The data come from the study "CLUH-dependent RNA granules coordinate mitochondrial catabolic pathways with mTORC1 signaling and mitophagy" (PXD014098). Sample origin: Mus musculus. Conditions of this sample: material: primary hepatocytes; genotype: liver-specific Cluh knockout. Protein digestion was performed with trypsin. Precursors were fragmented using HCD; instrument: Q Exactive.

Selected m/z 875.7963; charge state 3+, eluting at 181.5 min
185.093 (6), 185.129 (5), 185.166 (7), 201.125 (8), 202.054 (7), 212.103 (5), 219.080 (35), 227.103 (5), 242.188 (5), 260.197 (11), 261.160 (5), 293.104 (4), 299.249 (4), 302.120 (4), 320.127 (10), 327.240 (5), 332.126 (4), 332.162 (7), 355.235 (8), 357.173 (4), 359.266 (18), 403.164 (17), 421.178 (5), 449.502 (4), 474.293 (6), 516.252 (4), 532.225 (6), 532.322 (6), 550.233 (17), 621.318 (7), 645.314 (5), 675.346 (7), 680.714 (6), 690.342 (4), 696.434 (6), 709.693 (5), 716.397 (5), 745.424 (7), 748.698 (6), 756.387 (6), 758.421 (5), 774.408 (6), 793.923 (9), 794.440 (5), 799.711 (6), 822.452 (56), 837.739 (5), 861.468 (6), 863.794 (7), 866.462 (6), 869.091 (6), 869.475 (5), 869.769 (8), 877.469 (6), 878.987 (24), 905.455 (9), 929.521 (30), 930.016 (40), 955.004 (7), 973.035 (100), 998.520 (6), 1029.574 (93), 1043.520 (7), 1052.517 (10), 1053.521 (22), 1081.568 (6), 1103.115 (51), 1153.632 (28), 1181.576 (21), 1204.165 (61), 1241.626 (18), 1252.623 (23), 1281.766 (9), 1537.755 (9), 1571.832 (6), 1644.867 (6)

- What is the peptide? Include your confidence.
  * AM[Oxidation]TTFLSTLGAQC[Carbamidomethyl]VIASRNIDVLK: 0.99

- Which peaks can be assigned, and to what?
  973.035 (y18^2); 1029.574 (y19^2); 1204.165 (y22^2); 822.452 (y15^2); 1103.115 (y20^2); 930.016 (y17^2 iso1); 219.080 (b2); 929.521 (y17^2); 1153.632 (y21^2); 878.987 (y16^2); 359.266 (y3); 550.233 (b5-18); 403.164 (b4-18); 260.197 (y2); 320.127 (b3); 201.125 (int LS); 474.293 (y4); 242.188 (y2-18); 185.129 (int IA); 261.160 (int FL); 421.178 (b4); 758.421 (y13^2); 302.120 (b3-18)

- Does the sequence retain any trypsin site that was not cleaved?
  The peptide has 1, after R18.